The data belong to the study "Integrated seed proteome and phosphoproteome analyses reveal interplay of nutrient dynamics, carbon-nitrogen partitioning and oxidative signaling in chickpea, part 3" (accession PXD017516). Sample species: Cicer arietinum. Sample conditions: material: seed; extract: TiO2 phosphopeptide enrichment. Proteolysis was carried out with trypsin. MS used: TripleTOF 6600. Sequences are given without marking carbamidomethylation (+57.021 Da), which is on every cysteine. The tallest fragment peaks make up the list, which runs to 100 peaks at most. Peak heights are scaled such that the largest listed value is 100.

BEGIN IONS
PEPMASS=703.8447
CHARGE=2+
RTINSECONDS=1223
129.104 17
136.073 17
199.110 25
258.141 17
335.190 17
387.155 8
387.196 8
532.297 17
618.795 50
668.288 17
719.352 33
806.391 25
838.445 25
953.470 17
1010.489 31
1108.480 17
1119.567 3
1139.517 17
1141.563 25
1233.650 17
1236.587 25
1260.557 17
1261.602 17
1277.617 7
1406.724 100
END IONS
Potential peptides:
1. GLPEGFSGKEEEK	high
Elemental formula: C61H95N15O23; Error: +1.7 ppm; Explained intensity: 44%; Bonds covered: 7 of 12; Measured neutral mass: 1405.675 Da; Order not fixed by the main ion series: G1-L2, G8-E12
Peak assignments: 719.352 is y6 | 806.391 is y7 | 953.470 is y8 | 1010.489 is y9 | 1139.517 is y10 | 1236.587 is y11 | 618.795 is y11^2 | 1260.557 is b12 | 129.104 is y1-18 | 258.141 is y2-18